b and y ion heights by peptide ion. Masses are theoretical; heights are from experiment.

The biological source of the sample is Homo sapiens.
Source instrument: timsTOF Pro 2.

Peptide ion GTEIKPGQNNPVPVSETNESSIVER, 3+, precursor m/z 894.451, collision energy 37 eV
{401.203, 1.00} = b4
{403.230, 0.82} = y3
{463.241, 0.94} = b9++
{516.314, 0.27} = y4
{520.262, 0.70} = b10++
{568.788, 0.61} = b11++
{618.323, 0.66} = b12++
{690.378, 0.29} = y6
{723.857, 0.52} = y13++
{759.899, 0.53} = b15++
{819.421, 0.30} = y7
{821.918, 0.81} = y15++
{925.474, 0.24} = b9
{933.464, 0.45} = y8
{1034.511, 0.04} = y9
{1039.517, 0.25} = b10
{1141.075, 0.77} = y21++
{1163.554, 0.72} = y10
{1235.638, 0.10} = b12
{1446.707, 0.41} = y13

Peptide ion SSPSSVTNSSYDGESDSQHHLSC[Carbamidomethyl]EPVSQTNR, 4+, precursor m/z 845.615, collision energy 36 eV
{359.156, 0.18} = b4
{390.210, 0.40} = y3
{401.214, 0.65} = y7++
{545.257, 0.45} = b6
{589.267, 0.56} = y10++
{605.300, 1.00} = y5
{714.338, 0.50} = y12++
{760.347, 0.38} = b8
{782.868, 0.50} = y13++
{801.421, 0.40} = y7
{846.897, 0.51} = y14++
{847.379, 0.83} = b9
{947.927, 0.49} = y16++
{991.443, 0.15} = y17++
{1084.475, 0.51} = y19++
{1141.988, 0.77} = y20++
{1177.527, 0.25} = y10
{1223.520, 0.49} = y21++
{1225.494, 0.51} = b23++
{1367.573, 0.35} = y24++

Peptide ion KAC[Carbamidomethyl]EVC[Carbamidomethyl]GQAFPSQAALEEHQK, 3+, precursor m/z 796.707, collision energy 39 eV
{275.171, 0.53} = y2
{392.203, 0.36} = y6++
{412.230, 0.69} = y3
{427.722, 0.50} = y7++
{467.199, 0.43} = b8++
{489.213, 0.28} = b4
{502.718, 0.47} = b9++
{541.273, 0.19} = y4
{576.252, 0.35} = b10++
{588.281, 0.63} = b5
{619.312, 1.00} = y11++
{670.315, 0.41} = y5
{692.846, 0.44} = y12++
{748.312, 0.15} = b6
{783.400, 0.24} = y6
{854.437, 0.58} = y7
{900.920, 0.52} = y16++
{925.474, 0.24} = y8
{933.392, 0.32} = b8
{1004.429, 0.29} = b9
{1053.532, 0.22} = y9
{1140.564, 0.34} = y10
{1151.497, 0.46} = b10
{1237.617, 0.36} = y11
{1463.641, 0.30} = b13

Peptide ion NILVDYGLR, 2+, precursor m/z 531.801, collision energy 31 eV
{228.134, 0.26} = b2
{341.218, 0.21} = b3
{345.224, 0.13} = y3
{440.287, 0.12} = b4
{508.288, 0.57} = y4
{623.315, 0.94} = y5
{722.383, 0.74} = y6
{835.467, 1.00} = y7
{948.551, 0.09} = y8

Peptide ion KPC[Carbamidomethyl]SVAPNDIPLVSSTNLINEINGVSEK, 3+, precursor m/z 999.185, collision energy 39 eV
{519.277, 0.56} = y5
{590.295, 0.99} = b11++
{633.320, 0.28} = y6
{643.323, 1.00} = b6
{696.371, 0.65} = b13++
{740.376, 0.66} = b7
{746.404, 0.34} = y7
{802.910, 0.67} = y15++
{854.419, 0.52} = b8
{947.491, 0.87} = b18++
{957.513, 0.17} = y18++
{989.490, 0.65} = y9
{1004.033, 0.95} = b19++
{1102.574, 0.72} = y10
{1125.575, 0.70} = b21++
{1604.813, 0.69} = y15
{1703.881, 0.24} = y16

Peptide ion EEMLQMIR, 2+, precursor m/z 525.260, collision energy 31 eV
{288.203, 0.38} = y2
{419.243, 0.41} = y3
{547.302, 1.00} = y4
{660.386, 0.67} = y5
{762.316, 0.16} = b6
{791.427, 0.27} = y6
{920.469, 0.35} = y7